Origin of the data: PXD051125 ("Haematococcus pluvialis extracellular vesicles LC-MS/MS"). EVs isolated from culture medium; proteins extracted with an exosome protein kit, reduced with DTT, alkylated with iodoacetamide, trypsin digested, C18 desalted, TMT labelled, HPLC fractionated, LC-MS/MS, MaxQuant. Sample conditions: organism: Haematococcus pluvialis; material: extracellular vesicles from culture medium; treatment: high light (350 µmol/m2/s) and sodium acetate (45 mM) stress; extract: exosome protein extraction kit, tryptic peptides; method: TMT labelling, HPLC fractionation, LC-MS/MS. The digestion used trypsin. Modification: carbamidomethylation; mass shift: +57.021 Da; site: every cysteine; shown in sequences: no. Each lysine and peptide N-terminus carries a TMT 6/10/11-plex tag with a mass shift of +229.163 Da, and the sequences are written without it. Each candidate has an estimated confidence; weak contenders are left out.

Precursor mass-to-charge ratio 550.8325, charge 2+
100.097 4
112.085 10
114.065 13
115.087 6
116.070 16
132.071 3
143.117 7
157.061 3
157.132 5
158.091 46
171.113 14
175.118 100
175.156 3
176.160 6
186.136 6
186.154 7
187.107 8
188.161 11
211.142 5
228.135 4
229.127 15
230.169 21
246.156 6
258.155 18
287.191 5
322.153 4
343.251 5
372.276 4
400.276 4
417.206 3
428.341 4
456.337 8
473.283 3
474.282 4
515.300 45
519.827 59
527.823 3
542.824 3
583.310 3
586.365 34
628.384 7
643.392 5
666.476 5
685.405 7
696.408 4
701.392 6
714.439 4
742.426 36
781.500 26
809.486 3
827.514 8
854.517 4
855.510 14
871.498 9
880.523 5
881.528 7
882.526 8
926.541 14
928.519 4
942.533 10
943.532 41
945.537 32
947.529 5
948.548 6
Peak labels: 112.085 imm. R-NH3 | 143.117 LG-CO internal | 158.091 y1-NH3 | 171.113 LG internal | 175.118 y1 | 228.135 LGG internal | 229.127 y2-NH3 | 230.169 intact tag | 246.156 y2 | 287.191 b1 | 372.276 a2 | 400.276 b2 | 473.283 y5 | 515.300 b3 | 586.365 y6 | 628.384 b4 | 685.405 b5 | 701.392 y7 | 742.426 b6 | 827.514 a7 | 855.510 b7 | 926.541 b8
Shortlist:
  GIDLGGLAR: 99%
Elemental formula: C45[13C]4H86N13[15N]O14
Mass error: -4.4 ppm
Bond coverage: 8 of 8
Peptide ends: one end was not made by the enzyme
Order not fixed by the main ion series: none